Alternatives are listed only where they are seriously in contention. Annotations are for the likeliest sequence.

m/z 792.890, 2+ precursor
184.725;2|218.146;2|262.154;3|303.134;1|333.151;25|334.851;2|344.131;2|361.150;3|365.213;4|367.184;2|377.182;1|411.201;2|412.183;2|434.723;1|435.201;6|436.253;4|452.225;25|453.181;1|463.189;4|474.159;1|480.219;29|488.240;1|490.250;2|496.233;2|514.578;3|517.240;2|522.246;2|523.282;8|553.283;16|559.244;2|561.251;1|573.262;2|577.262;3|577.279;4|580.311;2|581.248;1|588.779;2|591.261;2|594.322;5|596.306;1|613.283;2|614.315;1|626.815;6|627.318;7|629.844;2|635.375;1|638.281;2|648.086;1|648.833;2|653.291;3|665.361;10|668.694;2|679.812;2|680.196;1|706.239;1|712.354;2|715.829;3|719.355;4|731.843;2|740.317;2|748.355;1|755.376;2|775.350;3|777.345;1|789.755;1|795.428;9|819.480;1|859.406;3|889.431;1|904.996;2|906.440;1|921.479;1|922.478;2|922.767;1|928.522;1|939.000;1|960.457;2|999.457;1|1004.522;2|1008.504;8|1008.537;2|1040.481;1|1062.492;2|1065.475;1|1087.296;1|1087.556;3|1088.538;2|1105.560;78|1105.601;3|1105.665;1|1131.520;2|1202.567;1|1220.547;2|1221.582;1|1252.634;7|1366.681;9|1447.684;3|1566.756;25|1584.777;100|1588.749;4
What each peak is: 1584.78 precursor, 1105.56 y11, 480.22 b4, 333.15 b3, 452.23 a4, 553.28 y11^2, 665.36 y7, 1366.68 y13, 523.28 y5, 1008.50 y10, 627.32 y12^2 M+1, 1252.63 y12, 626.82 y12^2, 594.32 y6, 436.25 y4, 365.21 y3, 463.19 b4-NH3, 577.28 b5, 719.36 y14^2, 1087.56 y11-H2O, 775.35 b7-NH3, 1062.49 b10, 1088.54 y11-NH3, 1220.55 b12, 496.23 y10-NH3^2, 218.15 y2, 1131.52 b11-H2O, 1202.57 b12-H2O, 921.48 y9, 377.18 internal ASAF
Peptide: FANFPSQQAASAFAK (very strong)
Elemental formula: C73H105N19O21; Calculated monoisotopic mass: 1583.7732 Da; Explained intensity: 70%; Bonds covered: 12 of 14; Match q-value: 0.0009; Termini: one end was not made by the enzyme; Order not shown by the fragments: A14-K15

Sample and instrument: enzyme=trypsin. Spectra were recorded on timsTOF Pro using CID fragmentation.